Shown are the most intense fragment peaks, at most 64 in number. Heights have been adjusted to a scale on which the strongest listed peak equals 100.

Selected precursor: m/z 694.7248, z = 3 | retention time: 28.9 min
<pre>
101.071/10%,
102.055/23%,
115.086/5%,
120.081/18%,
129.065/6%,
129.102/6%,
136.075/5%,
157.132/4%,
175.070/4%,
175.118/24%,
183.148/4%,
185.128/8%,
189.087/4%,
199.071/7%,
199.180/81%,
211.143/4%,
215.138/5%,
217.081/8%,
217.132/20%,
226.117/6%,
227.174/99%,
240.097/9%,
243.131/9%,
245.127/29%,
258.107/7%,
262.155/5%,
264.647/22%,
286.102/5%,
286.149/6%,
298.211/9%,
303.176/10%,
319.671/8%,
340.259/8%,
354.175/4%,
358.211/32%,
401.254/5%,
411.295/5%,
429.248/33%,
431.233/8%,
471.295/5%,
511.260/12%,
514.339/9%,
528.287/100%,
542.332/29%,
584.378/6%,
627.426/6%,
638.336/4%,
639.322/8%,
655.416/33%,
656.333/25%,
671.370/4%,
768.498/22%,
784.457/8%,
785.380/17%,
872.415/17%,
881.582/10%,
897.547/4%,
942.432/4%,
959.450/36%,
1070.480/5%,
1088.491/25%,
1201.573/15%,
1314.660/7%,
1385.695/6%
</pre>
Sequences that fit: {"LLLPFLALLESSEQPQQR": "very strong"}
PTMs: none | Calculated monoisotopic mass: 2081.1521 Da | Precursor error: +0.2 ppm | Explained intensity: 89% | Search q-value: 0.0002 | Neutral mass: 2081.153 Da
Identified fragments: 101.071 is Imm-Q, 102.055 is Imm-E, 120.081 is Imm-F, 157.132 is int. LA-CO, 175.070 is int. SS, 175.118 is y(1), 183.148 is int. LP-CO, 185.128 is int. LA, 189.087 is int. ES-CO, 199.071 is int. ES-H2O, 199.180 is a(2), 211.143 is int. LP, 215.138 is int. LE-CO, 217.081 is int. ES, 217.132 is int. PF-CO, 226.117 is int. QP, 227.174 is b(2), 240.097 is int. EQ-H2O, 243.131 is int. LE, 245.127 is int. PF, 258.107 is int. EQ, 264.647 is y(4)^2, 286.149 is y(2)-NH3, 298.211 is int. LAL, 303.176 is y(2), 340.259 is b(3), 354.175 is int. QPQ, 358.211 is int. LPF, 411.295 is int. LALL, 429.248 is int. PFLA, 431.233 is y(3), 471.295 is int. LLPF, 511.260 is y(4)-NH3, 528.287 is y(4), 542.332 is int. PFLAL, 584.378 is b(5), 639.322 is y(5)-NH3, 655.416 is int. PFLALL, 768.498 is b(7), 785.380 is y(6), 872.415 is y(7), 881.582 is b(8), 959.450 is y(8), 1070.480 is y(9)-H2O, 1088.491 is y(9), 1201.573 is y(10), 1314.660 is y(11), 1385.695 is y(12)

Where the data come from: The protease used was trypsin. How were the spectra acquired? On Q Exactive HF, using HCD.